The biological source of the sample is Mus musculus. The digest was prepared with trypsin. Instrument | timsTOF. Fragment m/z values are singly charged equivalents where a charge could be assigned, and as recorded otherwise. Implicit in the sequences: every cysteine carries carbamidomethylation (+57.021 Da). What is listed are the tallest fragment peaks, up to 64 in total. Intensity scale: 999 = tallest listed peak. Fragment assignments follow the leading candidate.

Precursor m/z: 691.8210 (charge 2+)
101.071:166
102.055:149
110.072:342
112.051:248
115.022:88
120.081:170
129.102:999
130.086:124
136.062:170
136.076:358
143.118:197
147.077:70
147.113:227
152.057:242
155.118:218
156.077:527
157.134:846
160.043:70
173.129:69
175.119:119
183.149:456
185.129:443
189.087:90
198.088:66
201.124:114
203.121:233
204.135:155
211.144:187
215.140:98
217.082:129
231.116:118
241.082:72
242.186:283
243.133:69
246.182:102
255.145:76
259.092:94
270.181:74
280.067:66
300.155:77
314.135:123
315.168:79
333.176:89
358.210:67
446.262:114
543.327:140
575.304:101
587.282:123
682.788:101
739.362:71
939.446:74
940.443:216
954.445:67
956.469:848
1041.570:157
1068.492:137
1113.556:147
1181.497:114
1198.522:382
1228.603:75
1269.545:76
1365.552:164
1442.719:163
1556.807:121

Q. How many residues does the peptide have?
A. Peptide length = 12 residues.

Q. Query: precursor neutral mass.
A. 1381.627 Da, found by subtracting 1.00728 from the m/z and multiplying the difference by 2.

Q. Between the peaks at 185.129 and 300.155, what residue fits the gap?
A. Spacing 115.026 -> aspartate (D), residue mass 115.027.

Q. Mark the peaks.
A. 147.113 is y1+, 246.182 is y2+, 954.445 is y8+, 1198.522 is y10+, 1269.545 is y11+, 185.129 is b2+, 300.155 is b3+, 129.102 is y1-H2O+, 130.086 is y1-NH3+, 157.134 is a2+, 102.055 is immonium E, 136.076 is immonium Y

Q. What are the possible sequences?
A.
#1 IADEEDYATEVK - very strong